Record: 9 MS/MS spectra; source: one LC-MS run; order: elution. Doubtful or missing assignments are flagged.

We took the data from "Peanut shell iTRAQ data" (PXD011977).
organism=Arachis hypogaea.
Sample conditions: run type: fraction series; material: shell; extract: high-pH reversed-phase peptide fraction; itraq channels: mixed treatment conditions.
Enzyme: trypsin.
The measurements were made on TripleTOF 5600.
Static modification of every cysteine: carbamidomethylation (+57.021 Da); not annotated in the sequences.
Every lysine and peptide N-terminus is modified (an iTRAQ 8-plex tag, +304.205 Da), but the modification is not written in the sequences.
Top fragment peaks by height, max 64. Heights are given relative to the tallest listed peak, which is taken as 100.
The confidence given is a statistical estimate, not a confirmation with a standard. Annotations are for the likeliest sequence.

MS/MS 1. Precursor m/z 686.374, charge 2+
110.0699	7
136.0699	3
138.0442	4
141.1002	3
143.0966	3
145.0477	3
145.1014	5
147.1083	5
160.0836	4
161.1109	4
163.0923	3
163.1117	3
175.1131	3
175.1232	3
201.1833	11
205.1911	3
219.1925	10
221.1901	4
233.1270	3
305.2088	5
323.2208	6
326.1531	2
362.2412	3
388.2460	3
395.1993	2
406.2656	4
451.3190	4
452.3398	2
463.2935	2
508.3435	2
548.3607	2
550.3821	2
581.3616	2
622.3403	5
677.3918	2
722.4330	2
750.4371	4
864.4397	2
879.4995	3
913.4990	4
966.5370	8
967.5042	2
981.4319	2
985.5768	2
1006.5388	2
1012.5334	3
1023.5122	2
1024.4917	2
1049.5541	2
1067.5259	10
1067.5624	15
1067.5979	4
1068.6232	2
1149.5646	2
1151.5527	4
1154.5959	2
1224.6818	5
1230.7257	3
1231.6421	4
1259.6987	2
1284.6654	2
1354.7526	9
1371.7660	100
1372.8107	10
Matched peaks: -
Proposed sequence: no peptide assigned
Observed mass: 1370.733 Da

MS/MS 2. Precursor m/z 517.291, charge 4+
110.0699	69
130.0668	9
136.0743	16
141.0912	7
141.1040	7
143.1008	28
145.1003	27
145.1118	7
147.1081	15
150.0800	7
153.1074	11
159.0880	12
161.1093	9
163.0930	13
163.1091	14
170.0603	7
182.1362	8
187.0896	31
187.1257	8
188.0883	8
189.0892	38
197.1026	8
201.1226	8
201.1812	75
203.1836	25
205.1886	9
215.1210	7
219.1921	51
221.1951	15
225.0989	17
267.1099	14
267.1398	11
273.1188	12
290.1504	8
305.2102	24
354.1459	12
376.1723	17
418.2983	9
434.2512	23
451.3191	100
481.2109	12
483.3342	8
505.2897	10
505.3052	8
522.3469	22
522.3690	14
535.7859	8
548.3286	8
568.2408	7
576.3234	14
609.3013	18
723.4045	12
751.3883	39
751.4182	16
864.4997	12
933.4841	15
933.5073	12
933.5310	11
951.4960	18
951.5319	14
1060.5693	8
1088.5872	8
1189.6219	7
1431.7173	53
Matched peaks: -
Proposed sequence: no confident match
Observed mass: 2065.135 Da

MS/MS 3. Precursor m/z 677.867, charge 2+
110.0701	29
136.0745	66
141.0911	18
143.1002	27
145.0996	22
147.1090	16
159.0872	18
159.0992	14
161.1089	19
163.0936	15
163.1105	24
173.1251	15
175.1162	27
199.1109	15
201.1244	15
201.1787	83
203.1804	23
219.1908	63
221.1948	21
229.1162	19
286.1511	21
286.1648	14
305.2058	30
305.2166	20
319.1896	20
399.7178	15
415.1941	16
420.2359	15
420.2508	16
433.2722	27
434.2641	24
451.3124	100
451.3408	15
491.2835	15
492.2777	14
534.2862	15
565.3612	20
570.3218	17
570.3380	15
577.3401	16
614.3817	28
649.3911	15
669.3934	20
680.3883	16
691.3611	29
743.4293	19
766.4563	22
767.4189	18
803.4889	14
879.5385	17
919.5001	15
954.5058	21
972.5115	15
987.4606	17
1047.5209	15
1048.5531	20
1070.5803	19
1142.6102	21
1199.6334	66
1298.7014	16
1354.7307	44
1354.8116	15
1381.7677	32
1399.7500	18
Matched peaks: -
Proposed sequence: unidentified
Observed mass: 1353.719 Da
Several fragments fit a peptide of similar m/z: QHVESSLGGVTVEEAISNNK [z=4] - 565.3612: y2, 972.5115: b6, 1142.6102: b8, 1199.6334: b9, 1298.7014: b10, 1399.7500: b11

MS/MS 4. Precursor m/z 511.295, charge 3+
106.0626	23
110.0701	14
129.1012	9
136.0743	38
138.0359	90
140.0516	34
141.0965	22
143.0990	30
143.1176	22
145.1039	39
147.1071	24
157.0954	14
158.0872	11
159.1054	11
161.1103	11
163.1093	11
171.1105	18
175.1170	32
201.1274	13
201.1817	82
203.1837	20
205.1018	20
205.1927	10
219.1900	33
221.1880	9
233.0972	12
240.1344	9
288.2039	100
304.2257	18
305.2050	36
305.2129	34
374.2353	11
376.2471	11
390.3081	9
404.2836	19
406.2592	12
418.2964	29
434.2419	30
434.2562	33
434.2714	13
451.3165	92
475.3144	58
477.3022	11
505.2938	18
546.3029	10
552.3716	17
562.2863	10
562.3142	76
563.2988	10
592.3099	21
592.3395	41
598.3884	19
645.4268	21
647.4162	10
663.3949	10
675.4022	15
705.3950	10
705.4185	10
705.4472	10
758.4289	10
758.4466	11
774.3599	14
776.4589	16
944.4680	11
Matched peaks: -
Proposed sequence: no peptide assigned
Observed mass: 1530.863 Da

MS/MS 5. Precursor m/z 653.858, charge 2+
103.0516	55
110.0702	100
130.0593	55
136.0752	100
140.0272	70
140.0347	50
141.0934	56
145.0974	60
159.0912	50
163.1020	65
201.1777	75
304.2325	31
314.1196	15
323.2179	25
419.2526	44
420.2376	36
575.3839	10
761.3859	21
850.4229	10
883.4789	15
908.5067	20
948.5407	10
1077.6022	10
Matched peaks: -
Proposed sequence: no confident match
Observed mass: 1305.701 Da

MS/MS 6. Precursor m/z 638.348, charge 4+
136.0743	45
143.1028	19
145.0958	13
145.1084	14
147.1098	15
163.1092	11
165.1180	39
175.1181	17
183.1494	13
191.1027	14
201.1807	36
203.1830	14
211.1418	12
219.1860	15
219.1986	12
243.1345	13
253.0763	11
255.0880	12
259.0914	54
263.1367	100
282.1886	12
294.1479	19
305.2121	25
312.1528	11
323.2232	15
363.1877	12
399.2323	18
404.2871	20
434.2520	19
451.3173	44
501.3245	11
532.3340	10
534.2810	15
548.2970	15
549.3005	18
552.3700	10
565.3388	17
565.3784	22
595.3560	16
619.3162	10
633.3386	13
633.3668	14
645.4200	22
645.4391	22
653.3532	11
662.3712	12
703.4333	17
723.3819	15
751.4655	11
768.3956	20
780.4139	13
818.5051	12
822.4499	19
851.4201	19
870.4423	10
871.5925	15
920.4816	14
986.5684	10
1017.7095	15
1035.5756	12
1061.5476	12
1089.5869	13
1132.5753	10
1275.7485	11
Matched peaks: 136.0743: immonium Y, 451.3173: y1, 305.2121: intact tag, 768.3956: b4, 851.4201: b5-H2O, 434.2520: b1, 548.2970: b2, 1061.5476: b7-H2O, 1132.5753: b8-H2O
Proposed sequence: ENYGTPLAFQFLSNVNK [possible, 55%]; alternatively none of these [possible, 45%]
Observed mass: 2549.363 Da

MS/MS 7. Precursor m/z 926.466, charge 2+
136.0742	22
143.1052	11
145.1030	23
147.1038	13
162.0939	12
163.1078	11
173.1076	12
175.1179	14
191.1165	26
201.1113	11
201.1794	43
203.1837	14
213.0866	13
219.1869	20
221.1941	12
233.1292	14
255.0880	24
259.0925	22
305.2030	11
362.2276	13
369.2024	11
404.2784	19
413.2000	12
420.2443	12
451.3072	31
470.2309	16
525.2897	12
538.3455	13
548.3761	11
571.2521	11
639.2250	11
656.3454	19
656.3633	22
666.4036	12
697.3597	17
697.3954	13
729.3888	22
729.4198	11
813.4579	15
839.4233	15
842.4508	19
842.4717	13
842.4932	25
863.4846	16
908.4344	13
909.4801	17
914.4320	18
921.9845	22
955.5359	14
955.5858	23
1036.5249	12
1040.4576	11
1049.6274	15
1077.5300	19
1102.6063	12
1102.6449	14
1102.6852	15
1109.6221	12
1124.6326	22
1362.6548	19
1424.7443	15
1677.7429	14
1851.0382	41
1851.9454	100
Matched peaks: -
Proposed sequence: no reliable match
Observed mass: 1850.917 Da

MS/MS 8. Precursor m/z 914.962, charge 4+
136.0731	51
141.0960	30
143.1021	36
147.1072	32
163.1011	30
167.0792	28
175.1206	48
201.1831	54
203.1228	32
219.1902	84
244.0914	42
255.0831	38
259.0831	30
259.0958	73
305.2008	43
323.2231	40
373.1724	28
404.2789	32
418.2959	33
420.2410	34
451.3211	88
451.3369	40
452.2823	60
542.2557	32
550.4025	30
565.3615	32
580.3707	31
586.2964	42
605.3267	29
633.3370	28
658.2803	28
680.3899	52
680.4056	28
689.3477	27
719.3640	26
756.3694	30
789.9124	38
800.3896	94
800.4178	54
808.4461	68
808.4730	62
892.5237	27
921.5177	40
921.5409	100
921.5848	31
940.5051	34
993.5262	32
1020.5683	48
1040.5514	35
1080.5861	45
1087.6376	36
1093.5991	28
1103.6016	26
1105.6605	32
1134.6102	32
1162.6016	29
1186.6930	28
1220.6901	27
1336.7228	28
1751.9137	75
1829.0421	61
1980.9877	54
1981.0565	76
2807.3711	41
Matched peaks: -
Proposed sequence: no reliable match
Observed mass: 3655.819 Da

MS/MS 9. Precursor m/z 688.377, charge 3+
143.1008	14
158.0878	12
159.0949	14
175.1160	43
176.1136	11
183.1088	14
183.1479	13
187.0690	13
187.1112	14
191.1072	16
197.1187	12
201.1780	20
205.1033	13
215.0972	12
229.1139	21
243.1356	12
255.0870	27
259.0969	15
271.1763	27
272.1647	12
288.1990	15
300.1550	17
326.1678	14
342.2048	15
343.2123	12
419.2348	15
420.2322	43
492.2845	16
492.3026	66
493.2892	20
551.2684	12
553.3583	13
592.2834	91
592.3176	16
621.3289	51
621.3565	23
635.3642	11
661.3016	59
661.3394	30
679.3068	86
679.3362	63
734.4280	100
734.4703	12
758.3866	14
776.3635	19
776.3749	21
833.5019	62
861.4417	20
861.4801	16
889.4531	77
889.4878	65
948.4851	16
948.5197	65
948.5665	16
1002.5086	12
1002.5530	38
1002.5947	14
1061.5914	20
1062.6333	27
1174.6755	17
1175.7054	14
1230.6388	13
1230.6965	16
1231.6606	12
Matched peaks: 734.4280: y6, 948.5197: y8, 833.5019: y7, 661.3016: b4-NH3, 621.3289: y5, 175.1160: y1, 271.1763: y2-NH3, 1061.5914: y9, 1174.6755: y10, 300.1550: int. LEG, 492.2845: y4, 288.1990: y2
Proposed sequence: NGDSPLLLDVLEGFLR with an M+1 precursor [likely, 80%]; alternatively none of these [unlikely, 20%]
Observed mass: 2062.109 Da (M+1 peak)